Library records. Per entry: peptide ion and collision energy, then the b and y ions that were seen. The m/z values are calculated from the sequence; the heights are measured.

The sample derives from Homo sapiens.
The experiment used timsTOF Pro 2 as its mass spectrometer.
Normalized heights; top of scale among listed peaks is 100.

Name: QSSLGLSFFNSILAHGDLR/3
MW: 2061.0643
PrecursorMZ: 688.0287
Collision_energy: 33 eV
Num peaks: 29
216.098 44 b2
288.203 76 y2
299.159 46 y5++
303.130 10 b3
334.677 50 y6++
391.219 40 y7++
403.230 17 y3
416.214 34 b4
460.251 20 y4
473.235 28 b5
491.277 41 y9++
548.299 71 y10++
597.310 84 y5
621.833 31 y11++
668.347 100 y6
695.367 63 y12++
738.883 44 y13++
781.432 28 y7
795.425 30 y14++
820.420 39 b8
823.936 61 y15++
880.478 36 y16++
894.516 18 y8
944.484 8 b18++
967.510 61 y18++
981.548 17 y9
1095.591 20 y10
1242.659 18 y11
1389.727 17 y12

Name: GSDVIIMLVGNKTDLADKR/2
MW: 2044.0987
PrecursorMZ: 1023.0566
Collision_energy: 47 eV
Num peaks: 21
260.088 40 b3
303.214 39 y2
359.156 51 b4
472.240 100 b5
489.278 25 y4
585.324 56 b6
602.362 69 y5
716.365 28 b7
717.389 25 y6
818.437 22 y7
829.449 53 b8
928.517 10 b9
946.532 34 y8
1060.575 11 y9
1099.582 60 b11
1117.596 23 y10
1329.749 24 y12
1443.751 10 b14
1460.789 11 y13
1573.873 23 y14
1627.872 59 b16

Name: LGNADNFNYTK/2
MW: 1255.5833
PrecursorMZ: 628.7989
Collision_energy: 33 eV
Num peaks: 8
285.156 40 b3
411.224 100 y3
525.267 75 y4
672.335 30 y5
786.378 43 y6
901.405 15 y7
972.442 11 y8
1143.506 25 y10

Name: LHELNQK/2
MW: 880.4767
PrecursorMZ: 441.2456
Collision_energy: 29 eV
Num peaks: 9
251.150 99 b2
380.193 86 b3
389.214 55 y3
493.277 75 b4
502.298 100 y4
607.320 34 b5
631.341 52 y5
735.378 83 b6
768.400 47 y6

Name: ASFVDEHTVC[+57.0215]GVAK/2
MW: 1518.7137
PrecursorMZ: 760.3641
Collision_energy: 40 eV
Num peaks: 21
218.150 25 y2
306.145 84 b3
317.218 50 y3
374.240 53 y4
405.213 100 b4
520.240 21 b5
534.270 59 y5
633.339 21 y6
649.283 21 b6
734.387 87 y7
786.342 63 b7
871.445 32 y8
887.389 9 b8
986.458 22 b9
1000.488 65 y9
1115.515 53 y10
1146.488 9 b10
1203.510 47 b11
1214.583 45 y11
1302.578 22 b12
1373.615 9 b13

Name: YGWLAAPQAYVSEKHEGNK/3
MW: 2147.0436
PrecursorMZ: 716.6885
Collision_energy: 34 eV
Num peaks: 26
221.092 73 b2
318.177 53 y3
356.690 34 y6++
407.171 100 b3
421.212 40 y7++
447.220 82 y4
520.255 44 b4
584.279 55 y5
595.794 50 y10++
631.312 12 y11++
662.330 10 b6
695.341 84 y12++
712.374 37 y6
743.868 94 y13++
779.386 23 y14++
814.905 71 y15++
841.416 18 y7
871.447 65 y16++
928.448 20 y8
964.487 76 y17++
992.997 37 y18++
1027.517 9 y9
1190.580 23 y10
1261.617 57 y11
1389.676 39 y12
1486.729 43 y13

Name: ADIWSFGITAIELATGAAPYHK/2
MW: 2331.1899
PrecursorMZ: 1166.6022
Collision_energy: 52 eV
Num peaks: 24
284.172 28 y2
300.155 24 b3
486.235 81 b4
544.288 98 y4
573.267 63 b5
615.325 100 y5
686.362 80 y6
720.335 11 b6
743.383 26 y7
777.357 49 b7
844.431 83 y8
890.441 35 b8
915.468 56 y9
991.488 27 b9
1028.552 78 y10
1157.595 56 y11
1175.609 24 b11
1270.679 55 y12
1341.716 34 y13
1442.764 79 y14
1488.773 14 b14
1555.848 22 y15
1612.869 22 y16
1646.842 18 b16

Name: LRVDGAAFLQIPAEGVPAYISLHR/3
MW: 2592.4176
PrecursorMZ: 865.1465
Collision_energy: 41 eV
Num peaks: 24
472.272 92 b9++
478.769 40 y8++
484.288 35 b4
512.294 90 y4
528.303 16 y9++
536.301 67 b10++
556.814 63 y10++
592.843 19 b11++
612.346 16 b6
641.369 16 b12++
683.383 70 b7
705.380 75 y13++
769.920 46 b15++
788.441 57 y6
830.452 36 b8
867.981 19 b17++
956.531 87 y8
1055.600 54 y9
1071.595 68 b10
1112.621 16 y10
1184.679 79 b11
1241.664 100 y11
1312.701 21 y12
1409.754 81 y13

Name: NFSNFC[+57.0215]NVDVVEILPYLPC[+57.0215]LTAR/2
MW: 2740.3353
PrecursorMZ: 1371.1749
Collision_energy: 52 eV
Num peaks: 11
463.194 36 b4
717.371 40 y6
830.455 45 y7
993.519 100 y8
1090.571 95 y9
1197.499 40 b10
1203.655 78 y10
1425.610 18 b12
1445.782 69 y12
1544.850 20 y13
1651.778 18 b14